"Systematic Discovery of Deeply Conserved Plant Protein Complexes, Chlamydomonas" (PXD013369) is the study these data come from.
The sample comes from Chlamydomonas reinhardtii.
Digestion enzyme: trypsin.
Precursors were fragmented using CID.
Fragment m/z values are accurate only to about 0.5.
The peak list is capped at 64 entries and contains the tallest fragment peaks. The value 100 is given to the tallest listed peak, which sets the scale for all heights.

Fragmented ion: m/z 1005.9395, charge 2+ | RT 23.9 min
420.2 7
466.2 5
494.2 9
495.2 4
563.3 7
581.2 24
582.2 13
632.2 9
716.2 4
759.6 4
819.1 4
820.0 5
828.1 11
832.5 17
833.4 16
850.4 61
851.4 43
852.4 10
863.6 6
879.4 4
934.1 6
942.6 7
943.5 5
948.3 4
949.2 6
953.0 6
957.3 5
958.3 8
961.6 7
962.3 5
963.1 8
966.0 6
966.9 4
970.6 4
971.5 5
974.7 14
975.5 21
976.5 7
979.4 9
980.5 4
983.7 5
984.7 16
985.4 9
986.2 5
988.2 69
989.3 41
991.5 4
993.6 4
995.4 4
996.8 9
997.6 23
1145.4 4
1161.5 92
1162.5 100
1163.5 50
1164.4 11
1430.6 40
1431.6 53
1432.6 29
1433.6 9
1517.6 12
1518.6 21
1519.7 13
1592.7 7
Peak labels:
  420.2 y(3) +NMR
  632.2 y(5) +PD
  879.4 y(7) +C[+57.0215]S
  993.6 y(8) +N
  1161.5 y(10) +PA
  1430.6 y(13) +PGD
  1517.6 y(14) +S
  828.1 y(15)^2 +H
  970.6 y(18)^2 +LTA
  494.2 b(5)
  850.4 b(9)
  563.3 b(6)-H2O
  832.5 b(9)-H2O
  466.2 a(5)
  581.2 b(6) or y(10)^2
  996.8 precursor-H2O^2
  851.4 b(9) 13C
Assignment: ALTAHSPGDPANC[+57.0215]SPDNMR (firm, 99%)
Bond coverage: 9 of 18
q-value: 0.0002
Residues whose order the peaks leave open: L2-A4, P7-D9, P10-A11, C13-S14, P15-D16, N17-R19